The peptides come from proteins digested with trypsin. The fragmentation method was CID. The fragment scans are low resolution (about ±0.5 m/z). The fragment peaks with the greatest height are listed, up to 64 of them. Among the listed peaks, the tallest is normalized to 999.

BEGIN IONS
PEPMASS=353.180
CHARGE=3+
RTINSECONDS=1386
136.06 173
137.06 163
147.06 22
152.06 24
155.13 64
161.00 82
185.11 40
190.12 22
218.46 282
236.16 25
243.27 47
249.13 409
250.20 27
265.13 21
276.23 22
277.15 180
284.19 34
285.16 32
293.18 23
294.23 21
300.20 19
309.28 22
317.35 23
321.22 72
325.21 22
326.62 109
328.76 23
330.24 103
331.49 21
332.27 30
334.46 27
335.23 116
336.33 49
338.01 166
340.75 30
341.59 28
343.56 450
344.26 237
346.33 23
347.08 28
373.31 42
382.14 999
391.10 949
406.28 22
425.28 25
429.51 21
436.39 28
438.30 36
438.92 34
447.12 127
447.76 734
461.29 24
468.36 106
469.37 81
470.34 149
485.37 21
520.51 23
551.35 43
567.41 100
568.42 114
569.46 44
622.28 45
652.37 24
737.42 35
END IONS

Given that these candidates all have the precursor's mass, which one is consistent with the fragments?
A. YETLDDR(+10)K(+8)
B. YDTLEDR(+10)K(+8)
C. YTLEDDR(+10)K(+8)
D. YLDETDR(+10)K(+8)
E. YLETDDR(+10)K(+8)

Candidate E.

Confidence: 0.99
Matched peaks: 136.06 is Y immonium, 155.13 is y1, 218.46 is y5³⁺ or y3²⁺, 249.13 is a2, 276.23 is y4²⁺, 277.15 is b2, 321.22 is y2, 326.62 is y5²⁺, 382.14 is y6-H2O²⁺, 391.10 is y6²⁺, 406.28 is b3, 436.39 is y3, 447.76 is y7²⁺, 551.35 is y4, 622.28 is b5, 652.37 is y5, 737.42 is b6